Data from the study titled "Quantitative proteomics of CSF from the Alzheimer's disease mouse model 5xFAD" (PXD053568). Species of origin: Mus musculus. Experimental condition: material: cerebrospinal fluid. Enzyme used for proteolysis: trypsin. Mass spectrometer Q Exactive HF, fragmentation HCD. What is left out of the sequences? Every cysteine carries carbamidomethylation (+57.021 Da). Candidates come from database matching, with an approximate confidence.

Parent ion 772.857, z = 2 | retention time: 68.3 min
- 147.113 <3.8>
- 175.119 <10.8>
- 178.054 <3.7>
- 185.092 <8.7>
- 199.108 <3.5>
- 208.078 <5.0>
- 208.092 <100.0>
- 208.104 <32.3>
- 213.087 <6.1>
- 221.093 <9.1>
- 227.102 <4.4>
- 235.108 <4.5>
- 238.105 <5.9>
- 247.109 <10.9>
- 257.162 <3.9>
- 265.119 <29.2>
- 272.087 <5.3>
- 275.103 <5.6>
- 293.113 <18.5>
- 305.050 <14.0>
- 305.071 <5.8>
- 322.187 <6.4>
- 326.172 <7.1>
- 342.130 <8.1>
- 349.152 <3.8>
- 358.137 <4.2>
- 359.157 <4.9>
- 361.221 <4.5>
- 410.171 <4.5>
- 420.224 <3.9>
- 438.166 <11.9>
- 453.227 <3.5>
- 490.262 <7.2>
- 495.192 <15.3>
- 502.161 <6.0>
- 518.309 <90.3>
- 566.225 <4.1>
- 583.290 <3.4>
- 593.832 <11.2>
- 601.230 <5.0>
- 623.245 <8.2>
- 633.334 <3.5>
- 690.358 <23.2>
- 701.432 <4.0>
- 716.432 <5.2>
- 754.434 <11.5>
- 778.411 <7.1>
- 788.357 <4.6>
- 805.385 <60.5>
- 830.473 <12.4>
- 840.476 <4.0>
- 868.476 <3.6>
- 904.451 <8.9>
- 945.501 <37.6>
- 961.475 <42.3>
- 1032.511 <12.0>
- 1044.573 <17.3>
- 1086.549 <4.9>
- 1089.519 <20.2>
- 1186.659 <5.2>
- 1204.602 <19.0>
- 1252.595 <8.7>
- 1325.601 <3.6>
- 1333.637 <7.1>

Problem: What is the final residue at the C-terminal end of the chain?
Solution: Arginine, symbol R.

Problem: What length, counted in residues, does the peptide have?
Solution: It has 14 residues.

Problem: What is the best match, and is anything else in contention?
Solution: EYYGAGVN(+0.98)GDPVFR 99%

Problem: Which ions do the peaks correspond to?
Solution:
y1 175.12
int DP-CO 185.09
int DP 213.09
int YG 221.09
a2 265.12
b2-H2O 275.10
b2 293.11
y2 322.19
int YGAG 349.15
b3-H2O 438.17
b4-H2O 495.19
y4 518.31
b5-H2O 566.23
b6-H2O 623.25
y5 633.33
y6 690.36
y7-NH3 788.36
y7 805.39
y8 904.45
y9 961.48
y10 1032.51
y12 1252.60

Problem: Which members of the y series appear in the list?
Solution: y1, y2, y4, y5, y6, y7, y8, y9, y10 and y12.

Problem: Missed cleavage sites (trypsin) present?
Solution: None were missed.